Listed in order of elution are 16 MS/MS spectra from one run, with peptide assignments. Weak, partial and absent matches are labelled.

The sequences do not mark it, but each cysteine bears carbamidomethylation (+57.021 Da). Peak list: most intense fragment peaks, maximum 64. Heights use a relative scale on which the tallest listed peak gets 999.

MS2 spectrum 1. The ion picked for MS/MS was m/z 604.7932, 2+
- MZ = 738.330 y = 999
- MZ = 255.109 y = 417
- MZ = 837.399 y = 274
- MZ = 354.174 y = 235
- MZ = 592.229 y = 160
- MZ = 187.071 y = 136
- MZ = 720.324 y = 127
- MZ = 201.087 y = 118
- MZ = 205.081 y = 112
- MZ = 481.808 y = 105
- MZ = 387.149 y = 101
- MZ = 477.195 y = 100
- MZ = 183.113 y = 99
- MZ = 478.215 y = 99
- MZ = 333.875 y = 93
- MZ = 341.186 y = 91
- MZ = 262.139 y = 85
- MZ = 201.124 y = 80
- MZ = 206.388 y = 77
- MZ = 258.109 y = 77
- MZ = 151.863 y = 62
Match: NGTVVPYTDDK - 0.90
Peak labels: 183.113 internal TV-H2O, 201.124 internal TV, 255.109 b3-H2O, 262.139 y2, 354.174 b4-H2O, 477.195 internal PYTD, 478.215 y4, 592.229 internal PYTDD, 720.324 y6-H2O, 738.330 y6, 837.399 y7

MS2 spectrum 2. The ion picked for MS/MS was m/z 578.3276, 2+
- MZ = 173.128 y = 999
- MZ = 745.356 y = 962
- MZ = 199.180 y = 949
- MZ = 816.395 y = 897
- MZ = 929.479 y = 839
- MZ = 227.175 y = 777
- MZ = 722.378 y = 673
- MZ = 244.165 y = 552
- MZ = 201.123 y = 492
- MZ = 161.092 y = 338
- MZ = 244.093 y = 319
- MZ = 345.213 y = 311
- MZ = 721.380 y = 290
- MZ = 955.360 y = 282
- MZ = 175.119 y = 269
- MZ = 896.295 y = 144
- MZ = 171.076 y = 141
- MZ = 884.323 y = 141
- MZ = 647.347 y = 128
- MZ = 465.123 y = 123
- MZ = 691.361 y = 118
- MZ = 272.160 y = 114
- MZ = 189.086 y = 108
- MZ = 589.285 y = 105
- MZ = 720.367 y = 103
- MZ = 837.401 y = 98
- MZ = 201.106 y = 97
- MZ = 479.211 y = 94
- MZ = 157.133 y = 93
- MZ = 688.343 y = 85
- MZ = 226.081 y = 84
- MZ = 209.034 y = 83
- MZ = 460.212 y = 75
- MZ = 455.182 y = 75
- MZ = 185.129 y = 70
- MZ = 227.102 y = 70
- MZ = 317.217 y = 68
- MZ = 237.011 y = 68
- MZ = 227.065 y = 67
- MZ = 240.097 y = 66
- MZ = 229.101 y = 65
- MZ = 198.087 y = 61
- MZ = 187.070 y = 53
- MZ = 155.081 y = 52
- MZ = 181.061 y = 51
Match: IIIAGGGNVGER - 0.90
Peak labels: 157.133 internal IA-CO, 175.119 y1, 185.129 internal IA, 187.070 internal GE, 199.180 a2, 227.175 b2, 688.343 y7, 745.356 y8, 816.395 y9, 929.479 y10

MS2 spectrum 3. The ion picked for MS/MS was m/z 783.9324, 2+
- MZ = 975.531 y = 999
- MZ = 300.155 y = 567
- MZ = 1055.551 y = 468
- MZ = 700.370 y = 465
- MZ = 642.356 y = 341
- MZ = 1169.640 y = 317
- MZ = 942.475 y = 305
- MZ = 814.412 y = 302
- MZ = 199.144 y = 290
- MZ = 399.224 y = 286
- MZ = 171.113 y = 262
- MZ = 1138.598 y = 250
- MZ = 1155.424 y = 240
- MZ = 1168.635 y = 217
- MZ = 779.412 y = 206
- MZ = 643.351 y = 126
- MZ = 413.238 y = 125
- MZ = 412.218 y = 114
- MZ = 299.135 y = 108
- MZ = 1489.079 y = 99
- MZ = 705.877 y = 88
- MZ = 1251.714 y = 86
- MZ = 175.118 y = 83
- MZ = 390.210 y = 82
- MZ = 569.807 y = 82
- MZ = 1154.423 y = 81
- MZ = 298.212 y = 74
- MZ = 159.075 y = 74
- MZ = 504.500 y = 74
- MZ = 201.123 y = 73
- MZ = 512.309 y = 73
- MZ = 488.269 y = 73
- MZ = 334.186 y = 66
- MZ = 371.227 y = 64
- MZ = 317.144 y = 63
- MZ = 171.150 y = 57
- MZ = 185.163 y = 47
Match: VAEVILQNPQQATR - 0.99
Peak labels: 171.113 b2, 175.118 y1, 300.155 b3, 371.227 a4, 399.224 b4, 413.238 internal AEVI, 512.309 b5, 700.370 y6, 814.412 y7, 942.475 y8, 1055.551 y9, 1168.635 y10
Likely co-fragmented peptide: SAASLYPVHPEAVAR (2+), giving 159.075 b2, 317.144 b4, 642.356 y6, 779.412 y7, 975.531 y9, 1138.598 y10

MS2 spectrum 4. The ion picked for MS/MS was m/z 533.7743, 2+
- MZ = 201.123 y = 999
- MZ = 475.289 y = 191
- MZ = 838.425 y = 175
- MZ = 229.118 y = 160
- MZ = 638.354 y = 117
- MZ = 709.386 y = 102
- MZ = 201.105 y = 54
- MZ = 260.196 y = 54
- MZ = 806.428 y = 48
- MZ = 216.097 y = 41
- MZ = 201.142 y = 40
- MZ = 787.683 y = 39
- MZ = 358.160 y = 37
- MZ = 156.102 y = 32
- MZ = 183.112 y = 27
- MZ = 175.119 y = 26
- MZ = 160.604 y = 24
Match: DIEAYSQLK - 0.99
Peak labels: 201.123 a2, 216.097 internal SQ, 229.118 b2, 260.196 y2, 358.160 b3, 475.289 y4, 638.354 y5, 709.386 y6, 838.425 y7

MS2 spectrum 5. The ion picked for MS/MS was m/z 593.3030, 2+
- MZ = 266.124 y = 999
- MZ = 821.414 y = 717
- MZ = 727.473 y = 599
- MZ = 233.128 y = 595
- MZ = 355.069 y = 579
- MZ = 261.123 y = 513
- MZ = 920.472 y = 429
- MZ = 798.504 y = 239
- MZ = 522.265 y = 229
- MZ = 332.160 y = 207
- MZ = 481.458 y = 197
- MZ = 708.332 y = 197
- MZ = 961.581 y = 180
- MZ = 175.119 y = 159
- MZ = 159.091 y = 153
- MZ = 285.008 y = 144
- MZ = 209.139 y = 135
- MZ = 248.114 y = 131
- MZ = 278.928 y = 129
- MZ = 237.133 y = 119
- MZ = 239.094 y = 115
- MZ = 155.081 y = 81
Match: GAHVLADFAER - 0.99
Peak labels: 175.119 y1, 209.139 internal HV-CO, 237.133 internal HV, 248.114 b3-H2O, 266.124 b3, 522.265 y4, 708.332 y6, 821.414 y7, 920.472 y8

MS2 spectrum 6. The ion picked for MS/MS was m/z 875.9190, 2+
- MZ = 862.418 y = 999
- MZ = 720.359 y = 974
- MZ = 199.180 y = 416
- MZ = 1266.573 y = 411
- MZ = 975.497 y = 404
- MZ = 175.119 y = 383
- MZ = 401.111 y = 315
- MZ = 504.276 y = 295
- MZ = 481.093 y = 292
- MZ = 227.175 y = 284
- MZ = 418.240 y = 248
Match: LIEECMLCANVATAR - 0.90
Peak labels: 175.119 y1, 199.180 a2, 227.175 b2, 418.240 y4, 862.418 y8, 975.497 y9, 1266.573 y11

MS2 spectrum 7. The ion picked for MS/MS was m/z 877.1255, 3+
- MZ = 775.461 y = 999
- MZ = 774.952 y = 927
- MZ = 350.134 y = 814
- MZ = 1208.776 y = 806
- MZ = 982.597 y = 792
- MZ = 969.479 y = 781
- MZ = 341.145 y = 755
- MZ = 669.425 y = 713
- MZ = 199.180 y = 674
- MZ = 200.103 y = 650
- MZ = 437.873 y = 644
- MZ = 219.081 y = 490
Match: LSM[Oxidation]AESEGLM[Oxidation]PQDLINAKPVAAAIK - 0.60 / something else - 0.40
Peak labels: 341.145 internal PQD, 669.425 y7, 774.952 y15^2+, 982.597 y10, 1208.776 y12

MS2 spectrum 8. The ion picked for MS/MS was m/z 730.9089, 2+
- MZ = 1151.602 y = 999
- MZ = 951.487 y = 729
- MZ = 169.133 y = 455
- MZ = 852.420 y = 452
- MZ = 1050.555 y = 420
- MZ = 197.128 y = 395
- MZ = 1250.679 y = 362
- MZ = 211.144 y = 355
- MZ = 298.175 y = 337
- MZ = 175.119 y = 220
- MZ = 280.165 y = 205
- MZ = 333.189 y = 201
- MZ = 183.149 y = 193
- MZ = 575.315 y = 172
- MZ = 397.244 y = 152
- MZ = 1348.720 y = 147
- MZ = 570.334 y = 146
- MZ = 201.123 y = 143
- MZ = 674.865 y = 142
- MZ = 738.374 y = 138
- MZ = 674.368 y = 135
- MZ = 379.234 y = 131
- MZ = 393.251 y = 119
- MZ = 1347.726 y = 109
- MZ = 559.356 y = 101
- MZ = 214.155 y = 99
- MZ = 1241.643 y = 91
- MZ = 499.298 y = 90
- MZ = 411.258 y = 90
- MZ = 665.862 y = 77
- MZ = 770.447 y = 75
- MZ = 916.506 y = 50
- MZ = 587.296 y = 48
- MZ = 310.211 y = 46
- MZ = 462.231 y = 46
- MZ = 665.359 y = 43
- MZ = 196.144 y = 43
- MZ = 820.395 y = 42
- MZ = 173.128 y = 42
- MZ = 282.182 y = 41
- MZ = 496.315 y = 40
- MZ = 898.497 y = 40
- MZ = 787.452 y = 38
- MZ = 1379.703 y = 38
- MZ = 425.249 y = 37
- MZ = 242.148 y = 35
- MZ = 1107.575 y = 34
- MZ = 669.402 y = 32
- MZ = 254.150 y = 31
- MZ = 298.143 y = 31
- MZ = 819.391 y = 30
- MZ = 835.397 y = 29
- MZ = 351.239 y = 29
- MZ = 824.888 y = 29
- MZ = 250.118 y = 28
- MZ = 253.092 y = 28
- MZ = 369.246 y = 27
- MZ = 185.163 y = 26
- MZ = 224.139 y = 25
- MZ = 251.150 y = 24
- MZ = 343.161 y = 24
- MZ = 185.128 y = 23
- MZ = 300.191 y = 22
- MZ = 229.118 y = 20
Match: IPVTVVNYLEGTR - 0.99
Peak labels: 169.133 internal PV-CO, 173.128 internal VT-CO, 175.119 y1, 183.149 a2, 197.128 internal PV, 201.123 internal VT, 211.144 b2, 280.165 internal PVT-H2O, 282.182 internal VTV-H2O, 298.175 internal PVT, 300.191 internal VTV, 310.211 b3, 333.189 y3, 393.251 b4-H2O, 397.244 internal PVTV, 411.258 b4, 462.231 y4, 496.315 internal PVTVV, 575.315 y5, 665.359 y12-H2O^2+, 665.862 y12-NH3^2+, 674.368 y12^2+, 674.865 y12^2+ isotope, 738.374 y6, 835.397 y7-NH3, 852.420 y7, 951.487 y8, 1050.555 y9, 1151.602 y10, 1250.679 y11, 1347.726 y12, 1348.720 y12 isotope
Likely co-fragmented peptide: QLLDGGLLHEDVQTVAGPGLR (3+), giving 242.148 b2, 499.298 y5, 570.334 y6, 669.402 y7, 770.447 y8, 1241.643 y12

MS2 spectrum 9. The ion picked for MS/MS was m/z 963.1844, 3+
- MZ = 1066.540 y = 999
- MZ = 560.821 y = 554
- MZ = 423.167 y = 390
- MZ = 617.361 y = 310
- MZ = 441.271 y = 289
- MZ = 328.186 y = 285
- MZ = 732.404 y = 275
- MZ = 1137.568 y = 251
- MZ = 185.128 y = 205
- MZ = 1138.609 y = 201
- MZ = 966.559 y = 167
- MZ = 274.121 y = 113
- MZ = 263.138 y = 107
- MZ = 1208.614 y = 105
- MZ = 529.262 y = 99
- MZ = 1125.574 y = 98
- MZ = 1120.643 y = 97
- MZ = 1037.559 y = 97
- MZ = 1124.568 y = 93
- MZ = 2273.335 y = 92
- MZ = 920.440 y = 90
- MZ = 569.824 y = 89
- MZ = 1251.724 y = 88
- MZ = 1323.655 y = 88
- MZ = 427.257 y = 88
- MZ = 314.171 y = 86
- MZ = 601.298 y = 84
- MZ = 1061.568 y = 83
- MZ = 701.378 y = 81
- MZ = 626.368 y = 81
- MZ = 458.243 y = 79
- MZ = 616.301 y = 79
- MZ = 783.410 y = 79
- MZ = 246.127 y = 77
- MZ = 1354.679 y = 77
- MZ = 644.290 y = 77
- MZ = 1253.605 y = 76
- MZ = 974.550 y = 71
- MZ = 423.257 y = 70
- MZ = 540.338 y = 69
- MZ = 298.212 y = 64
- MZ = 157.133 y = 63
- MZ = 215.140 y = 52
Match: LAESQKPLVATLLAEDAAPSSTAEAYLK - 0.90
Peak labels: 157.133 a2, 185.128 b2, 215.140 internal TL, 298.212 internal LLA, 314.171 b3, 423.257 y3, 427.257 internal LLAE, 529.262 b5, 560.821 b11-H2O^2+, 569.824 b11^2+, 617.361 b12-H2O^2+, 626.368 b12^2+, 966.559 b9, 1066.540 y10, 1120.643 b11-H2O, 1137.568 y11, 1208.614 y12, 1251.724 b12, 1323.655 y13

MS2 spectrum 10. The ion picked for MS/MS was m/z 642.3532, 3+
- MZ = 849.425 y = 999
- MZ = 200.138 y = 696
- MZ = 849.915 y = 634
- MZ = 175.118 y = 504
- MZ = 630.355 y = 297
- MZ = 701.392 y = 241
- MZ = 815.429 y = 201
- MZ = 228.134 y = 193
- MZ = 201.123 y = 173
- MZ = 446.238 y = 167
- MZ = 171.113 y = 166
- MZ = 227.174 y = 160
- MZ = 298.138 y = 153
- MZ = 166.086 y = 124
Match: GIADQTNLLALNAAIEAAR - 0.90
Peak labels: 171.113 b2, 175.118 y1, 446.238 y4, 630.355 y6, 701.392 y7, 815.429 y8

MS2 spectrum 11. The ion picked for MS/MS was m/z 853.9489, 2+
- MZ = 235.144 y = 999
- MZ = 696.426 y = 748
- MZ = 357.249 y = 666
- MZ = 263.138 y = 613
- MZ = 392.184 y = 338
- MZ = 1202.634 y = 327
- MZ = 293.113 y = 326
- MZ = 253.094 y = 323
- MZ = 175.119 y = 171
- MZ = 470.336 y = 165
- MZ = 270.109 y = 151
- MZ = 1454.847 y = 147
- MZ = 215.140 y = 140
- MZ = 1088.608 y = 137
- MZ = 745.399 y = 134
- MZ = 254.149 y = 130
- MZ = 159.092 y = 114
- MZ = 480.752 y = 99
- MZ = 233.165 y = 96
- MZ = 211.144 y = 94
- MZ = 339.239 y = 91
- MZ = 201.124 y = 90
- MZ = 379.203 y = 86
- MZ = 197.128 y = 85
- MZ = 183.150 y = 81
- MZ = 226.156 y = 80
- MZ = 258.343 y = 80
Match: VYELDDYLPELPLK - 0.90
Peak labels: 183.150 internal LP-CO, 211.144 internal LP, 235.144 a2, 263.138 b2, 293.113 internal YE, 339.239 y3-H2O, 357.249 y3, 392.184 b3, 470.336 y4, 696.426 y6, 1202.634 y10

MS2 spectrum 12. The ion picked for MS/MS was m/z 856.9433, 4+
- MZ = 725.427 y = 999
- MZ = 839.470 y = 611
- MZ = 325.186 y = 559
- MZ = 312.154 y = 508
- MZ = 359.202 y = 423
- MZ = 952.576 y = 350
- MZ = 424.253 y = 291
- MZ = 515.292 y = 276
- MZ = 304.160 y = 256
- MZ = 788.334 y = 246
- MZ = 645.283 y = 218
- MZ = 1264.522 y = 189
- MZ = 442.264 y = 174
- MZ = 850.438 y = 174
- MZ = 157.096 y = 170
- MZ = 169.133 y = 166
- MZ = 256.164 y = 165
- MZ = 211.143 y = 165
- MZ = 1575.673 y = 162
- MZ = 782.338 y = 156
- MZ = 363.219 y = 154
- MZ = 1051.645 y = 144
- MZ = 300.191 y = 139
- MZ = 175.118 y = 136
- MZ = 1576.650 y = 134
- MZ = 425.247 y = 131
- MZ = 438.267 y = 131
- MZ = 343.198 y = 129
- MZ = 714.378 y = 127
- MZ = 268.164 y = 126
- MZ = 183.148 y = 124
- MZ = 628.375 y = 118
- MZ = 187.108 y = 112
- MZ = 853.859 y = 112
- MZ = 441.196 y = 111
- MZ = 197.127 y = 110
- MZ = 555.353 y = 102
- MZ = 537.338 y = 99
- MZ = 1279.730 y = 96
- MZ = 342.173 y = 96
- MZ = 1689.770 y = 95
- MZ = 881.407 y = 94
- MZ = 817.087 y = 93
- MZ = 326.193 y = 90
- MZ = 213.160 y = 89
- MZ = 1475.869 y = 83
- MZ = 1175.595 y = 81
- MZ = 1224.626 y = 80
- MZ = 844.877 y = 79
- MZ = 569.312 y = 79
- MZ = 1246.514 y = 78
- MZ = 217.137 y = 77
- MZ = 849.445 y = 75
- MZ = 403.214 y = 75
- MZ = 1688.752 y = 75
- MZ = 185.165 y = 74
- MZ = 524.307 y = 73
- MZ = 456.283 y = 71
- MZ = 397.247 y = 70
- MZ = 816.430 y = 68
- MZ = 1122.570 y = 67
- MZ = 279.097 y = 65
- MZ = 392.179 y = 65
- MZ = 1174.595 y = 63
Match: GVVSVIMPVEDMPHDANGTPVDIVLNPLGVPSR - 0.90
Peak labels: 157.096 b2, 169.133 internal PV-CO, 175.118 y1, 183.148 internal PL-CO, 185.165 internal VI-CO, 187.108 internal VS, 197.127 internal PV, 211.143 internal PL, 213.160 internal VI, 256.164 b3, 268.164 internal PLG, 300.191 internal SVI, 312.154 internal PVD, 325.186 b4-H2O, 342.173 y3-NH3, 343.198 b4, 359.202 y3, 363.219 y7^2+, 424.253 b5-H2O, 438.267 internal LNPL, 441.196 internal PVED, 442.264 b5, 515.292 y5, 524.307 internal PVDIV, 537.338 b6-H2O, 555.353 b6, 628.375 y6, 725.427 y7, 839.470 y8, 1279.730 y12

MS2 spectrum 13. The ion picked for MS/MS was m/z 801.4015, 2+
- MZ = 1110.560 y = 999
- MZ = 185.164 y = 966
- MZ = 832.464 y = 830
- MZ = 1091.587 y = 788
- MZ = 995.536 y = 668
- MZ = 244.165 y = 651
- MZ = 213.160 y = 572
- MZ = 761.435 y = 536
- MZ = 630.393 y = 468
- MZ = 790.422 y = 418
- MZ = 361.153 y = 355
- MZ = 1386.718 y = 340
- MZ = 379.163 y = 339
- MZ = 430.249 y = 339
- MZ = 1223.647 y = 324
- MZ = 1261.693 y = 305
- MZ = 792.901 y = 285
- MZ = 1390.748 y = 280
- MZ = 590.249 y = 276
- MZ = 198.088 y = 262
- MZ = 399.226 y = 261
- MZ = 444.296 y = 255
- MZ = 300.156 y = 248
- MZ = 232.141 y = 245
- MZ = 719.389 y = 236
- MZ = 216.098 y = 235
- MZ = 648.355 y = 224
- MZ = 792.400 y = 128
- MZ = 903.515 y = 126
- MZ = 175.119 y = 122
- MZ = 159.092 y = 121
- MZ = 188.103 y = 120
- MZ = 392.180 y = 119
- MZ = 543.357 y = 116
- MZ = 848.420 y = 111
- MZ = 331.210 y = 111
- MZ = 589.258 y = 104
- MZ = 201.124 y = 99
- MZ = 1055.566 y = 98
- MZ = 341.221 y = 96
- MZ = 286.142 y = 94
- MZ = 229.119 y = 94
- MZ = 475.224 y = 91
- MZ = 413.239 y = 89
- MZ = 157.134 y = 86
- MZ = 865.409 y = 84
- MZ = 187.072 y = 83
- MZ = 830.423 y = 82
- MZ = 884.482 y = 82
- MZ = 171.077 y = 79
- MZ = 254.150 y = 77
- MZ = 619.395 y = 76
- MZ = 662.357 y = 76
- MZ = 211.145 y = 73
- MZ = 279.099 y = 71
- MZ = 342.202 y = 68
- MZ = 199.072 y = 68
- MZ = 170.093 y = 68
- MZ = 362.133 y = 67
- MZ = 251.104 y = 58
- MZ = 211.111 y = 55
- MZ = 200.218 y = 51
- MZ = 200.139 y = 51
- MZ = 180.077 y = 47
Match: QSYLDYAMSVIVGR - 0.99
Peak labels: 175.119 y1, 188.103 a2, 198.088 b2-H2O, 199.072 b2-NH3, 201.124 internal LD-CO, 216.098 b2, 229.119 internal LD, 232.141 y2, 251.104 internal SY, 279.099 internal DY, 331.210 y3, 361.153 b3-H2O, 362.133 b3-NH3, 379.163 b3, 392.180 internal YLD, 444.296 y4, 475.224 b4-NH3, 543.357 y5, 589.258 b5-H2O, 590.249 b5-NH3, 630.393 y6, 761.435 y7, 792.400 parent-H2O^2+, 792.901 parent-NH3^2+, 832.464 y8, 995.536 y9, 1110.560 y10, 1223.647 y11, 1386.718 y12
Likely co-fragmented peptide: LVEGISTLAAAFWPK (2+), giving 213.160 b2, 244.165 y2, 342.202 b3, 399.226 b4, 430.249 y3, 648.355 y5, 719.389 y6, 790.422 y7, 903.515 y8, 1091.587 y10, 1261.693 y12

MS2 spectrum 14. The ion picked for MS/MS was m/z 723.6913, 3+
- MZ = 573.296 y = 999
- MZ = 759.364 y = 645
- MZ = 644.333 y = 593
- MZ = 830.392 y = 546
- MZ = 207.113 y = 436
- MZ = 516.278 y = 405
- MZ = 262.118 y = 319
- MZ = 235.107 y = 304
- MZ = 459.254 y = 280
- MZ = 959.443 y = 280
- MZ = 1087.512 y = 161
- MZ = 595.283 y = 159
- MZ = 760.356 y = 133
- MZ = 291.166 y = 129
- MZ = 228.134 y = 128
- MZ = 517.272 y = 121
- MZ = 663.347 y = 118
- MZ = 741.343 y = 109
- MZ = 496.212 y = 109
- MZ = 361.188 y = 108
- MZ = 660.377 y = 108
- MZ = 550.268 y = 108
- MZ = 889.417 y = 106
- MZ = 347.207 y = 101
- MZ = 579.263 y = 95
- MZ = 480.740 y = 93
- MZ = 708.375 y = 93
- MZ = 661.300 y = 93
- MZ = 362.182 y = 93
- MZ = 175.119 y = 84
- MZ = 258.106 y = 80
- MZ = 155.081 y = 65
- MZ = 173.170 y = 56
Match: SFFNVILGGFGAEADAGGPAGSK - 0.99
Peak labels: 155.081 internal GP, 207.113 a2, 228.134 internal LGG, 235.107 b2, 258.106 internal GAE, 262.118 internal FN, 291.166 y3, 361.188 internal FNV, 459.254 y5, 496.212 b4, 516.278 y6, 573.296 y7, 595.283 b5, 644.333 y8, 708.375 b6, 741.343 y9-H2O, 759.364 y9, 830.392 y10, 959.443 y11, 1087.512 y13

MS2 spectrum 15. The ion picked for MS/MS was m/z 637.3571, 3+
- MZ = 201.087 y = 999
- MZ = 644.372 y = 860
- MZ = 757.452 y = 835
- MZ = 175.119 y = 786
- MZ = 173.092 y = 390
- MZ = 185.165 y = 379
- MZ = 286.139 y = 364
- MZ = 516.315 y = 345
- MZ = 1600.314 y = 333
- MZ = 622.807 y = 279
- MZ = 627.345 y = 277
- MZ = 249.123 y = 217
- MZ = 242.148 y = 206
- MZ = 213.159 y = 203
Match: VLEEGVVAAGDILQLVER - 0.90
Peak labels: 175.119 y1, 185.165 a2, 213.159 b2, 242.148 internal LQ, 286.139 internal EGV, 516.315 y4, 644.372 y5, 757.452 y6

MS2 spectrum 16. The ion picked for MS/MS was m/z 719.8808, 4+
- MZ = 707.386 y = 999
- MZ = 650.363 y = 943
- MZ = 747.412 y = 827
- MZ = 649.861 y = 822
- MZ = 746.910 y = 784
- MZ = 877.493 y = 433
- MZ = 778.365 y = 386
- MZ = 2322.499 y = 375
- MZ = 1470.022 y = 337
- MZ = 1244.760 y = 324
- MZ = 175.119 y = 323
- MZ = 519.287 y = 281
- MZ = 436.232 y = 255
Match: YADIQDAYIAIFPPPPVQGLGTIGGFR - 0.90
Peak labels: 175.119 y1, 436.232 y4, 649.861 y13^2+, 650.363 y6, 707.386 y7, 746.910 y15^2+, 747.412 y15^2+ isotope, 877.493 y9

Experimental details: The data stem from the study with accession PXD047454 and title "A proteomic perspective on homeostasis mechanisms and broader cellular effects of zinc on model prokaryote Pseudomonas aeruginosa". The sample comes from Pseudomonas aeruginosa PAO1. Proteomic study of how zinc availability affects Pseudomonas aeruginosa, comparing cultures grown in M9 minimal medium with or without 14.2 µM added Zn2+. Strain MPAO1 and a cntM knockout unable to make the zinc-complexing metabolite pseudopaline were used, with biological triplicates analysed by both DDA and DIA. Conditions of this sample: material: cells; medium: M9 minimal medium; time: 16 h (mid-log phase). Digestion enzyme: trypsin. Instrument | Q Exactive.